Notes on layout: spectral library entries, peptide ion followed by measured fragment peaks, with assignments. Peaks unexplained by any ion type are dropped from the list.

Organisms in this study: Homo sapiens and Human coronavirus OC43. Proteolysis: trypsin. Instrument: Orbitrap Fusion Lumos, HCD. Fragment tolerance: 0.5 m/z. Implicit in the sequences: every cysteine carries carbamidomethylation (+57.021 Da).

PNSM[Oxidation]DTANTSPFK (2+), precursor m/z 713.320
391.27;100.00 <y3>
212.13;80.49 <b2>
704.63;76.32 <prec-H2O^2+>
980.67;75.79 <y9>
1214.53;52.23 <y11>
865.38;40.75 <y8>
478.24;35.48 <y4>
764.37;34.06 <y7>
147.10;28.58 <y1>
299.19;26.12 <b3>
579.41;24.54 <y5>
693.24;24.06 <y6>
184.10;22.25 <a2>
1328.71;22.06 <y12>
561.15;20.94 <b5>
294.20;19.72 <y2>
130.09;18.19 <y1-NH3>
1215.59;17.98 <y11 iso1>
129.12;17.80 <y1-H2O>
847.42;14.85 <b8 or y8-H2O>
392.22;14.60 <y3 iso1>
1127.49;13.84 <y10>
655.95;13.03 <y12-H2O^2+>
866.28;12.70 <y8 iso1>
446.12;12.02 <b4>
373.21;10.72 <y3-H2O>
733.22;8.69 <b7>
544.14;8.60 <b5-NH3>
1329.85;8.58 <y12 iso1>
479.17;7.64 <y4 iso1>
962.36;7.18 <y9-H2O>
Match confidence: 0.99

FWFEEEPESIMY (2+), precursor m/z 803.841
313.13;100.00 <y2>
868.28;97.41 <y7 or b6>
334.10;81.40 <b2>
739.33;69.68 <y6 or b5>
182.12;69.53 <y1>
136.07;46.92 <Imm-Y>
721.18;39.62 <b5-H2O>
1163.44;35.94 <b9-H2O>
159.00;34.18 <Imm-W>
306.11;33.64 <a2>
610.15;32.98 <b4>
965.35;29.98 <b7>
592.23;29.81 <b4-H2O>
1181.43;26.86 <b9>
463.23;25.56 <b3-H2O>
850.20;23.22 <b6-H2O or y7-H2O>
481.06;21.47 <b3>
1164.43;17.72 <b9-H2O iso1>
1276.59;17.11 <b10-H2O>
1294.58;16.37 <b10>
1277.51;16.15 <b10-H2O iso1>
582.14;15.98 <a4>
Match confidence: 0.99